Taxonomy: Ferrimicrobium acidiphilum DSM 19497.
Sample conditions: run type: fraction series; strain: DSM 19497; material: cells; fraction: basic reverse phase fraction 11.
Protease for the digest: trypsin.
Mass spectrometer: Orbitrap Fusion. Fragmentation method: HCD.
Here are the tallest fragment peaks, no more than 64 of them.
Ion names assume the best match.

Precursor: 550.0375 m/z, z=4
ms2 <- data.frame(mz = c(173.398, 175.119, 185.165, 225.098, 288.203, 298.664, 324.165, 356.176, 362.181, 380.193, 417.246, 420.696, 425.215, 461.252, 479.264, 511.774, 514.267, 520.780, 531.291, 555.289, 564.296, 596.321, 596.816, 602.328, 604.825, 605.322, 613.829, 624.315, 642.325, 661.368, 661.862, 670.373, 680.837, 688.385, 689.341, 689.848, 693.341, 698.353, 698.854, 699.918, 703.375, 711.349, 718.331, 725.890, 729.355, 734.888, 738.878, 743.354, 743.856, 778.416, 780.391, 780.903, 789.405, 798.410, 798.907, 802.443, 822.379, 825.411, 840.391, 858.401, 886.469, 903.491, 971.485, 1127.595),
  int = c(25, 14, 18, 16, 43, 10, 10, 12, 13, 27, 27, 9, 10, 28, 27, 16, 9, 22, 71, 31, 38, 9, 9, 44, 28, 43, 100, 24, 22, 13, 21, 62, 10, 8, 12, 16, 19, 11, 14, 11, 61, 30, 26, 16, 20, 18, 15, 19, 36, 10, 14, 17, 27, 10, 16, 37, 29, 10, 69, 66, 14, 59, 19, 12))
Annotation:
y1 +R	175.12
y2 +L	288.20
y3 +E	417.25
y4 +N	531.29
y5 +A	602.33
y6 +T	703.38
y7 +V	802.44
y8 +T	903.49
y9^2+ +H	520.78
y10^2+ +S	564.30
y11^2+ +V	613.83
y12^2+ +I	670.37
y13^2+ +E	734.89
y14^2+ +S	778.42
b3 +ELH	380.19
b4 +V	479.26
b5 +Y	642.33
b6 +S	729.36
b7 +E	858.40
b8 +I	971.49
b12^2+	698.35
b14^2+ +VT	798.41
y4-NH3	514.27
y8-NH3	886.47
y9-H2O^2+	511.77
y10-H2O^2+	555.29
y11-H2O^2+	604.83
y11-NH3^2+	605.32
y12-H2O^2+	661.37
y12-NH3^2+	661.86
y13-H2O^2+	725.89
b3-H2O	362.18
b4-H2O	461.25
b5-H2O	624.32
b6-H2O	711.35
b6-H2O^2+	356.18
b7-H2O	840.39
b7-H2O^2+	420.70
b12-H2O^2+	689.34
b13-H2O^2+	738.88
b14-H2O^2+	789.41
internal SH	225.10
internal VSH	324.17
internal VSHT	425.22
b12-H2O^2+ iso1	689.85
b12^2+ iso1	698.85
b14^2+ iso1	798.91
Rank 1: ELHVYSEIVSHTVTANELR
Reliability: almost certain
Theoretical neutral mass: 2196.1175 Da | Bond coverage: 16 of 18 | Protein: GMP synthase [glutamine-hydrolyzing] (guaA, A0A0D8FXT2) | Position in protein: 28-46 | Taxon: Ferrimicrobium acidiphilum